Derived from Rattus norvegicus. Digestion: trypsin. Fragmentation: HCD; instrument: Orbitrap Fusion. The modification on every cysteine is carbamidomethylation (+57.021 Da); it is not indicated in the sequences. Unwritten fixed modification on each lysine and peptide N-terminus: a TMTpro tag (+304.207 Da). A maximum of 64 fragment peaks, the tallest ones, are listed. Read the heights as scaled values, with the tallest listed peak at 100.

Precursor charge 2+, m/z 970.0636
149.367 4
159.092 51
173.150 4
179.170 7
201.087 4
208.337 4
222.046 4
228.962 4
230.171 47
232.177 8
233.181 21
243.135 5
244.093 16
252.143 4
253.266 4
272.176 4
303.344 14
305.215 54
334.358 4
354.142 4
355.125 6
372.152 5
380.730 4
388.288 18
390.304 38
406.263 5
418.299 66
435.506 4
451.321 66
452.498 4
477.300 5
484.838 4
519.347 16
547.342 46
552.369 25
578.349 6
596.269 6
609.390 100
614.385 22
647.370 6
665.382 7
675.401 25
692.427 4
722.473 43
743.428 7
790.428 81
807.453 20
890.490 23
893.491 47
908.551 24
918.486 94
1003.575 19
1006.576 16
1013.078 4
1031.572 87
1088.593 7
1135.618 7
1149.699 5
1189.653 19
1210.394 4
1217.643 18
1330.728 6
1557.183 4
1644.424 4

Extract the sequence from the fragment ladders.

The neutral mass is 1938.113 Da for the 2+ precursor at m/z 970.0636.

y ladder as read from the C-terminus, with water plus a proton (19.018) as the base:
y1 451.321: +432.303 = K(+304.21)
y2 552.369: +101.048 = T
y3 609.390: +57.021 = G
y4 722.473: +113.083 = L/I
y5 908.551: +186.078 = W
y7 1149.699: +241.148 = a gap that could be L/I + Q
Delta (MH+ - last y): 789.42 = residues not identified by this step

b ions, from the N-terminus, starting at a proton (1.007):
b1 418.299: +417.292 = L/I with the terminal +304.21
b2 547.342: +129.043 = E
b3 675.401: +128.059 = Q
b4 790.428: +115.027 = D
b5 918.486: +128.058 = Q
b6 1031.572: +113.086 = L/I
b7 1217.643: +186.071 = W
b8 1330.728: +113.085 = L/I
(MH+ - H2O) less the final b ion: 590.38 = residues not identified by this step

Match = LEQDQLWIGTK, mass (calc.) = 1938.107 Da. These steps cannot tell L from I.

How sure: 0.99
Explained peaks: 609.39 y3 | 918.49 b5 | 1031.57 b6 | 790.43 b4 | 418.30 b1 | 451.32 y1 | 305.22 whole tag | 159.09 imm. W | 547.34 b2 | 722.47 y4 | 390.30 a1 | 675.40 b3 | 552.37 y2 | 908.55 y5 | 890.49 a5 | 1003.58 a6 | 1189.65 a7 | 1217.64 b7 | 519.35 a2 | 244.09 internal QD | 1330.73 b8 | 1149.70 y7 | 372.15 internal QDQ